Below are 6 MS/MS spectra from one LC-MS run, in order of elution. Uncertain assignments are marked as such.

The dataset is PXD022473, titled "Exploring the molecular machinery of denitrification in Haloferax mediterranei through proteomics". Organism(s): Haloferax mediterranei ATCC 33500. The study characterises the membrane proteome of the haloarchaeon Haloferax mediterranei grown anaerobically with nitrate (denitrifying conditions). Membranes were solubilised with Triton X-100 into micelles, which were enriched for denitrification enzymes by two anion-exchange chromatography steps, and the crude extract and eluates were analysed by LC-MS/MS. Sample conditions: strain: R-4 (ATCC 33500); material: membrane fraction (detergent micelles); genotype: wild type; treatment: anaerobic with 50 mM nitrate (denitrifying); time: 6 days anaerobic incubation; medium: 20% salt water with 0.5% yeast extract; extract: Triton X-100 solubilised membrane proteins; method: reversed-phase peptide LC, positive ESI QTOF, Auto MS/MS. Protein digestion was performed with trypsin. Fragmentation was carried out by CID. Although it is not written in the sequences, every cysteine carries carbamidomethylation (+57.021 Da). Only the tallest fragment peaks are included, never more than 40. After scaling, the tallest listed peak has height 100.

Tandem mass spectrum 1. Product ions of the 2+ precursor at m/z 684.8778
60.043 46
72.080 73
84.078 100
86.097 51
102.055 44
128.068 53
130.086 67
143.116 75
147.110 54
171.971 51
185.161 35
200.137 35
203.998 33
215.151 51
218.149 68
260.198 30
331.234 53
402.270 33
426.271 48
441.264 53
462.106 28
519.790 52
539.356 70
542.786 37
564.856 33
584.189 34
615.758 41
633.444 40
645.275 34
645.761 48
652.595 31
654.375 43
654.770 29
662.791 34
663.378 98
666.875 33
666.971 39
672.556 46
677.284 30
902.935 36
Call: GLSTEHEK(carb)LLAK (0.25)
Fragment assignments:
ion	m/z
imm S	60.04
imm L/I	86.10
imm E	102.06
y1-NH3	130.09
a2	143.12
y1	147.11
y2	218.15
y3	331.23
y7(2+)	441.26

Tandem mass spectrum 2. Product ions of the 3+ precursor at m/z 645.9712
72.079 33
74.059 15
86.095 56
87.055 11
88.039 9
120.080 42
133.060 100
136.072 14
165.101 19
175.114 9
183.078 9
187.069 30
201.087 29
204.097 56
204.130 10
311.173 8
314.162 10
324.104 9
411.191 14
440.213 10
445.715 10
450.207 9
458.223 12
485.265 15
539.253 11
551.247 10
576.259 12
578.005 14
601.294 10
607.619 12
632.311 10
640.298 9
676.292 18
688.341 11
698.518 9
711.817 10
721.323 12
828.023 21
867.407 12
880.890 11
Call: EVAGTCASLGVTIEGEDAR as its M+1 isotope (0.55)
Fragment assignments:
ion	m/z
imm V	72.08
imm T	74.06
imm L/I	86.10
imm D	88.04
b5-H2O	440.21
y8(2+)	445.72
b5	458.22
y6	676.29

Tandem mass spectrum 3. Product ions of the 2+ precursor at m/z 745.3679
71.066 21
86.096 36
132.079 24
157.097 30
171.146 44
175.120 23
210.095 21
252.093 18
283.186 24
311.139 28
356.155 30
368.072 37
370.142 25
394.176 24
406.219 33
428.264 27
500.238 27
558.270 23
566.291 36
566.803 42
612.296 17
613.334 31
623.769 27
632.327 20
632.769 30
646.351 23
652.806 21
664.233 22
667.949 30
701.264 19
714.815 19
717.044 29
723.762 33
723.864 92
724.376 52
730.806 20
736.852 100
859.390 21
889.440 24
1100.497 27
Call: (carb)-LSDLRDDLESQR (0.25)
Fragment assignments:
ion	m/z
imm L/I	86.10
b1	157.10
y1	175.12
y9(2+)	566.29
y5	632.33
parent-NH3(2+)	736.85

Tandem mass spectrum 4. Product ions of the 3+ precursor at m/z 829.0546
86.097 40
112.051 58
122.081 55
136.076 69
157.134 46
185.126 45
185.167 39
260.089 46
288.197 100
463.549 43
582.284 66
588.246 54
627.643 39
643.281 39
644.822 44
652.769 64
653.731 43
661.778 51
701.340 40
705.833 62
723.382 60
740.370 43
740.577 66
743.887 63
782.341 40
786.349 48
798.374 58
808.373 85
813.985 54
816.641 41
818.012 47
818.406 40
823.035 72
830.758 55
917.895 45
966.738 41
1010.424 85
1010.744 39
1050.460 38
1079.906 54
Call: not identified

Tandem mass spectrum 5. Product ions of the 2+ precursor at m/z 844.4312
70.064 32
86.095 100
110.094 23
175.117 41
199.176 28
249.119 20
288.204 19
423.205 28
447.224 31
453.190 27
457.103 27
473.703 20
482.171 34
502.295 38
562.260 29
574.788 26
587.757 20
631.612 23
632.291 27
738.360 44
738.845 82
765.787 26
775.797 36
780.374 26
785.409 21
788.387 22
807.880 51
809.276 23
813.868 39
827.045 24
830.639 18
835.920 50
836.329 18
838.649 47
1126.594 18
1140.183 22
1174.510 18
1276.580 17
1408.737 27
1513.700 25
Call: IVPDDALGEPLEEIR plus a sodium ion in place of a proton (+21.982 Da), site not determined (0.40)
Fragment assignments:
ion	m/z
imm P	70.06
imm L/I	86.10
y1	175.12
y2	288.20
b4	447.22
y13(2+)	738.36
parent-NH3(2+)	835.92
y10	1126.59

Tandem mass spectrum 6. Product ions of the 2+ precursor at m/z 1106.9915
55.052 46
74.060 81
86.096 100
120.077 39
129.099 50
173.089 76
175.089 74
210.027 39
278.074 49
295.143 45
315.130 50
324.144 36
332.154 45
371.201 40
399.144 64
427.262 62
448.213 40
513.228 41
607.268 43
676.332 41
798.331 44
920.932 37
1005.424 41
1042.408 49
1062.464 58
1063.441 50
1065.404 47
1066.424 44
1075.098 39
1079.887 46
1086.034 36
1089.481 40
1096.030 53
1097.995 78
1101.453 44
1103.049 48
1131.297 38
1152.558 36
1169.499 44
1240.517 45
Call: TPEQAMSDLASQLEQTEQNA + a sodium ion in place of a proton (+21.982 Da) (site open) (0.40)
Fragment assignments:
ion	m/z
a1	74.06
imm L/I	86.10
y3-NH3	315.13
y3	332.15
parent-H2O(2+)	1098.00
y10	1169.50